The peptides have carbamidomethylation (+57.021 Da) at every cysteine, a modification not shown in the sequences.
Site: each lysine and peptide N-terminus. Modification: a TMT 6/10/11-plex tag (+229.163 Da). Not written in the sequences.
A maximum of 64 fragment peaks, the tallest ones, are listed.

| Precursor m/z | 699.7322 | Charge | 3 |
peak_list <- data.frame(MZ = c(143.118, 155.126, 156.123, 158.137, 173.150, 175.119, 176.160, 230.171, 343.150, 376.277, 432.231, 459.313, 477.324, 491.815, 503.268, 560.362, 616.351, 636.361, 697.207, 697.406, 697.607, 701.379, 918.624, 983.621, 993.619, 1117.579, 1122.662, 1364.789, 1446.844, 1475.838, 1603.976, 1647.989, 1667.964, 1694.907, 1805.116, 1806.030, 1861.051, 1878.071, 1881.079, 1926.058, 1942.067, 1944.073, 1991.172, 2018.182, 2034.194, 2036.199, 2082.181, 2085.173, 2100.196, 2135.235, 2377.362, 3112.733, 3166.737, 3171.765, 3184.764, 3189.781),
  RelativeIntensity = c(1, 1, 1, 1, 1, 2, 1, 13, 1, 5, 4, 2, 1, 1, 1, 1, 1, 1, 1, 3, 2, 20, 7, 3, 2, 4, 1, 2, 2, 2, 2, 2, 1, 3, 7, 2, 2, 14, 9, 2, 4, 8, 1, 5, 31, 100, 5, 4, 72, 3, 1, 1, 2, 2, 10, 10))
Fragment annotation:
mz,ion
230.171,whole tag
376.277,y1
432.231,b2
459.313,y2-H2O
503.268,b3
560.362,y3-CH4SO
477.324,y2
616.351,b4
Peptide call: SDALNSAIDKM[Oxidation]TK
How sure: fairly confident, 90%
Calculated mass: 2096.1756 Da; Mass error: -0.4 ppm; Share of listed intensity explained: 7%; Bonds covered: 5 of 12; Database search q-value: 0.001; Protein: Catenin alpha-1 (CTNNA1, P35221); Residues: 361-373; Order not fixed by the main ion series: S1-D2, N5-M11

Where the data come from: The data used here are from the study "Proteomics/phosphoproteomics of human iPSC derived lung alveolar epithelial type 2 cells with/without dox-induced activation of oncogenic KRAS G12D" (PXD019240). Sampled organism(s): Homo sapiens. Digestion of the proteins employed trypsin. Note that the instrument was Q Exactive HF-X. The peak lists were processed by MaxQuant, which moves fragments of known charge to their 1+ m/z.